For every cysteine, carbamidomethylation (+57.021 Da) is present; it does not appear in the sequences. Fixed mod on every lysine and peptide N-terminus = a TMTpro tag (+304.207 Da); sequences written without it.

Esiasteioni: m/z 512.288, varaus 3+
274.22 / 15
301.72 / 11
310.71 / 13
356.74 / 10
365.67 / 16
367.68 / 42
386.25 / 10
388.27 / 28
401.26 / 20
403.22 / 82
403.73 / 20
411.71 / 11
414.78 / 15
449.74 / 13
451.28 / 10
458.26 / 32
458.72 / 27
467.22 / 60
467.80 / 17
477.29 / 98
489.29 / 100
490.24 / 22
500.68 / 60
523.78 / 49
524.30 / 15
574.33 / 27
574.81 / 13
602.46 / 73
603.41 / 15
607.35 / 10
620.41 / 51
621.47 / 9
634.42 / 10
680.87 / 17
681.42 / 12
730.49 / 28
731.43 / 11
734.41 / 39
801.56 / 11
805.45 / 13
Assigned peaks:
274.22 → y2 +VR
388.27 → y3 +N
489.29 → y4 +T
602.46 → y5 +L
301.72 → y5++
730.49 → y6 +Q
365.67 → y6++
801.56 → y7 +A
401.26 → y7++
458.26 → y8++ +N
620.41 → b3 +DSI
734.41 → b4 +N
805.45 → b5 +A
403.22 → b5++
467.22 → b6++ +Q
523.78 → b7++ +L
574.33 → b8++ +T
680.87 → b10++ +NV
490.24 → y4 iso1
603.41 → y5 iso1
621.47 → b3 iso1
731.43 → y6 iso1
Proposed peptide: DSINAQLTNVR
Reliability: confident
Modifications: only the fixed ones
Elemental formula: C58[13C]7H112N18[15N]2O22
Calculated monoisotopic mass: 1533.8436 Da
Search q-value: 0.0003
Neutral mass: 1533.842 Da
Residues the ladder does not order: D1-I3

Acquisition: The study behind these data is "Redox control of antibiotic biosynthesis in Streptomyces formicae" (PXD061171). The sample material stems from Streptomyces formicae. Sample details: material: whole-cell biomass; medium: SFM agar; time: 5 days growth. Protein cleavage by trypsin. Fragmentation was carried out by CID, with Orbitrap Eclipse as the instrument. The fragment scans are low resolution (about ±0.5 m/z).